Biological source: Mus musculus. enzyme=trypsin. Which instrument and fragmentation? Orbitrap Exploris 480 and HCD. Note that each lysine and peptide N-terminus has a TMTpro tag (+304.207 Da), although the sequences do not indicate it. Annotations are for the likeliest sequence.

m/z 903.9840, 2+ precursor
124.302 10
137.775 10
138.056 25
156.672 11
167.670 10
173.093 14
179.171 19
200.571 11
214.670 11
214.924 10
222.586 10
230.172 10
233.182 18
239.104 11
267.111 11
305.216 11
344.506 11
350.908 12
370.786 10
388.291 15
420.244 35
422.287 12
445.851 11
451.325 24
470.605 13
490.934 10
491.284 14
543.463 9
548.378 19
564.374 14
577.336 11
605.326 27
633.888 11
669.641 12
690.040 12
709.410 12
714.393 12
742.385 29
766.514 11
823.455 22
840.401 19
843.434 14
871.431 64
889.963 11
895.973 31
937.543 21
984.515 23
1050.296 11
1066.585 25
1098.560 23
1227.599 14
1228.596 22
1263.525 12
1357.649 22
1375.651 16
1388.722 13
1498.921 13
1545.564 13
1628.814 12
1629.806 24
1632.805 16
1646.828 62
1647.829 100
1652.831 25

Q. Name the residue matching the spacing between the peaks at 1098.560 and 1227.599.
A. Observed 129.039, residue mass 129.043, matched to glutamate (E).

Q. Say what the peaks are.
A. {"451.325": "y1 +K", "709.410": "y3 +EE", "823.455": "y4 +N", "420.244": "b1 +D", "491.284": "b2 +A", "605.326": "b3 +N", "742.385": "b4 +H", "871.431": "b5 +E", "984.515": "b6 +I", "1098.560": "b7 +N", "1227.599": "b8 +E", "577.336": "a3", "714.393": "a4", "843.434": "a5", "305.216": "whole tag"}

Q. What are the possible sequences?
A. {"DANHEINEEK": "99%"}

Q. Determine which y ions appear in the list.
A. y1, y3 and y4.

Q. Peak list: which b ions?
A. b1, b2, b3, b4, b5, b6, b7 and b8.